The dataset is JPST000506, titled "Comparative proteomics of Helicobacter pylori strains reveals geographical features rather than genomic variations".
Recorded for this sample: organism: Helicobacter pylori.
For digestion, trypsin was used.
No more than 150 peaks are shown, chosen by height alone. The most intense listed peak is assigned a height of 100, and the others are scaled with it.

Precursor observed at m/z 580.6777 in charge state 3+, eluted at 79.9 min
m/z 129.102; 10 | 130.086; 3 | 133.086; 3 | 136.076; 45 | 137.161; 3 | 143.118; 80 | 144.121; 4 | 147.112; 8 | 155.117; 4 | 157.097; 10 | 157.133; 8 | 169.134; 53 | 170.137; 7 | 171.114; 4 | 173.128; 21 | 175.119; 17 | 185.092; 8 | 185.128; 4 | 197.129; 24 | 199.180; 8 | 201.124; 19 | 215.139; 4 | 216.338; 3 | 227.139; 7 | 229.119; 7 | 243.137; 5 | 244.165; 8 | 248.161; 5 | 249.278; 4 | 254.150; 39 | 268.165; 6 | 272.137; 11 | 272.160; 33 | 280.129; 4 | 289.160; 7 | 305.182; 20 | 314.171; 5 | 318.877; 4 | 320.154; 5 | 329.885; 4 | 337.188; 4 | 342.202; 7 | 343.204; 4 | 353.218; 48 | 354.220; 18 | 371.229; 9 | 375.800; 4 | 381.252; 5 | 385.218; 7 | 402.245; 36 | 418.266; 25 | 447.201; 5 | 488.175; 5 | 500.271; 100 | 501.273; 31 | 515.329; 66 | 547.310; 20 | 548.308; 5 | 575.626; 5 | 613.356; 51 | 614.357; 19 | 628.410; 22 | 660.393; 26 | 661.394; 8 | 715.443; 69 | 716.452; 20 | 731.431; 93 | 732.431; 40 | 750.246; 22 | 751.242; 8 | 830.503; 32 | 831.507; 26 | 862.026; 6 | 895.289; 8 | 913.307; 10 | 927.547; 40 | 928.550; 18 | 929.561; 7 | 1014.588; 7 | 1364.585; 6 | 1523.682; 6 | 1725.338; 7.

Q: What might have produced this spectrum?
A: {"[+57.0215]-ITVELISPVALELGTK": "90%"}

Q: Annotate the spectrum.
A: 147.11 (y(1)), 248.16 (y(2)), 305.18 (y(3)), 418.27 (y(4)), 547.31 (y(5)), 660.39 (y(6)), 731.43 (y(7)), 830.50 (y(8)), 927.55 (y(9)), 1014.59 (y(10)), 171.11 (b(1)), 272.16 (b(2)), 371.23 (b(3)), 500.27 (b(4)), 613.36 (b(5)), 129.10 (y(1)-H2O), 130.09 (y(1)-NH3), 201.12 (y(4)-NH3++), 254.15 (b(2)-H2O), 353.22 (b(3)-H2O), 143.12 (a(1)), 244.17 (a(2)), 157.10 (SP-CO internal), 157.13 (AL-CO internal), 169.13 (PV-CO internal), 185.09 (SP internal), 185.13 (AL internal), 197.13 (PV internal), 229.12 (VE internal), 268.17 (PVA internal), 314.17 (ALE internal), 342.20 (VEL internal), 381.25 (PVAL internal), 144.12 (a(1) isotope), 170.14 (PV-CO internal isotope), 354.22 (b(3)-H2O isotope), 501.27 (b(4) isotope), 548.31 (y(5) isotope), 614.36 (b(5) isotope), 661.39 (y(6) isotope), 732.43 (y(7) isotope), 831.51 (y(8) isotope), 928.55 (y(9) isotope), 929.56 (y(9) 2nd isotope)

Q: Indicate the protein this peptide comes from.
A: Elongation factor Tu (tuf, P56003, Helicobacter pylori), residues 364 to 379.